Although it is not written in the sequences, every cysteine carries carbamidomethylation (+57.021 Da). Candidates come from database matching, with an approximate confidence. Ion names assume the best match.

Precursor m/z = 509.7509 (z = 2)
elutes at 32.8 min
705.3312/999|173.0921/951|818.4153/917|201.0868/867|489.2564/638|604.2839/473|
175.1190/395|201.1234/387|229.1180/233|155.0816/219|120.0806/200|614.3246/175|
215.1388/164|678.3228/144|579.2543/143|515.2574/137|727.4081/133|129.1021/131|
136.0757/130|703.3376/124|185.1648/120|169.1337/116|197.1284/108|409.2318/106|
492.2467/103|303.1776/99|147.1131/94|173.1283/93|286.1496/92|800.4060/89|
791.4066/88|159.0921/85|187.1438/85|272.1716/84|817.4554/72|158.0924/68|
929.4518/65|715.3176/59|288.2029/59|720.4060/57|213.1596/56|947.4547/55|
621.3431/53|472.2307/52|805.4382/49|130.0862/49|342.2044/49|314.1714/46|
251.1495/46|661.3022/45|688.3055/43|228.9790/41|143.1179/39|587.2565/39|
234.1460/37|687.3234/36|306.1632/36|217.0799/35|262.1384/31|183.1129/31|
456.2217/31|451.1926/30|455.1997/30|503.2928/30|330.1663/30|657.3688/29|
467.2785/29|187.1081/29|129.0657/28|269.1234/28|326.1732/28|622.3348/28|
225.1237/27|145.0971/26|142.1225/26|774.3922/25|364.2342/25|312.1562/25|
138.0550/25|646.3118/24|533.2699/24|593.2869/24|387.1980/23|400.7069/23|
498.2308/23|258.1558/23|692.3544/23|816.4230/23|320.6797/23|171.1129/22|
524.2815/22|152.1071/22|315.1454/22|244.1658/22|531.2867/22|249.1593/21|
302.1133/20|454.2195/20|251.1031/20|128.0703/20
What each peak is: 175.1190 (y1 +R); 303.1776 (y2 +Q); 489.2564 (y3 +W); 604.2839 (y4 +D); 705.3312 (y5 +T); 818.4153 (y6 +L); 947.4547 (y7 +E); 201.0868 (b2 +AE); 314.1714 (b3 +L); 158.0924 (y1-NH3); 286.1496 (y2-NH3); 472.2307 (y3-NH3); 587.2565 (y4-NH3); 687.3234 (y5-H2O); 688.3055 (y5-NH3); 800.4060 (y6-H2O); 400.7069 (y6-H2O 2+); 929.4518 (y7-H2O); 173.0921 (a2); 187.1438 (int LT-CO); 197.1284 (int LT-H2O); 215.1388 (int LT); 217.0799 (int TD); 302.1133 (int DW); 312.1562 (int LTD-H2O); 315.1454 (int WQ); 330.1663 (int LTD); 159.0921 (W immonium)
Shortlist:
1. AELTDWQR 99%
Chemical formula: C44H67N13O15
Monoisotopic mass: 1017.4880 Da
Explained intensity: 58%
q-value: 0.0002
Neutral mass: 1017.487 Da
Residues whose order the peaks leave open: none

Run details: Recorded for this sample: organism: Metallosphaera javensis; material: whole cells; treatment: none (host monoculture). Protease used: trypsin. The spectra come from Orbitrap Exploris 480, and fragmentation was by HCD.